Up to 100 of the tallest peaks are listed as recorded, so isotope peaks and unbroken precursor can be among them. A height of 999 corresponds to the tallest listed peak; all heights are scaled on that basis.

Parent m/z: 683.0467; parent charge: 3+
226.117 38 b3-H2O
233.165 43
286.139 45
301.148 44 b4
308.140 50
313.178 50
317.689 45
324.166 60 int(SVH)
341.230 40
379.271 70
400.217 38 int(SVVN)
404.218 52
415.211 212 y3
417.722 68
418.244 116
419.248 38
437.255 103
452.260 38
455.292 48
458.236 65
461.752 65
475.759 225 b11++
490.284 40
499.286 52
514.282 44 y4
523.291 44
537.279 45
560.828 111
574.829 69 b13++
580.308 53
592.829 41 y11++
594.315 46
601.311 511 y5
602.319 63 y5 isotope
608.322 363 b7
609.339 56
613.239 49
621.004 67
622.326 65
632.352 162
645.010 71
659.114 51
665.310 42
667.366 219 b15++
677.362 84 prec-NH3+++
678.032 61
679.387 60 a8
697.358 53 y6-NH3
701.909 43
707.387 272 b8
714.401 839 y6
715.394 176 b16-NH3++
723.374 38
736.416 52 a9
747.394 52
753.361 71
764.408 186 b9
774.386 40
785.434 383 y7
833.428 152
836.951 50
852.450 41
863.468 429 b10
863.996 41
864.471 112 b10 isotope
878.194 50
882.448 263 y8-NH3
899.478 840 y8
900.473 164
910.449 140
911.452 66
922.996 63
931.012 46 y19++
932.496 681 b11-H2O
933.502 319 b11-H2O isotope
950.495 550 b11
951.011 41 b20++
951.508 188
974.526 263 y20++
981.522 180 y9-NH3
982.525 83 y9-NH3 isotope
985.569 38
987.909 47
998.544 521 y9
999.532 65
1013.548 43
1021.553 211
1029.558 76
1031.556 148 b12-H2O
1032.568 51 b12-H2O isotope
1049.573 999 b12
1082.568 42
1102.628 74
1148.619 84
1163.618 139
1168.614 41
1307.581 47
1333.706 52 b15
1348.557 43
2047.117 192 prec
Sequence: VSGGLHGVGVSVVNALSVHMK [99%]
Elemental formula: C89H151N27O26S; Precursor error: +6.8 ppm; Explained intensity: 71%; Protein match: DNA gyrase subunit B (gyrB, A0A1M7C1Y7); Protein positions: 115-135; Observed mass: 2046.118 Da; Order not fixed by the main ion series: L5-G7, H19-M20

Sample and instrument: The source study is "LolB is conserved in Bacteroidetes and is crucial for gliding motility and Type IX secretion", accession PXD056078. Sample organism: Flavobacterium johnsoniae. Enzymatic digestion was performed using trypsin. Acquired on timsTOF Pro.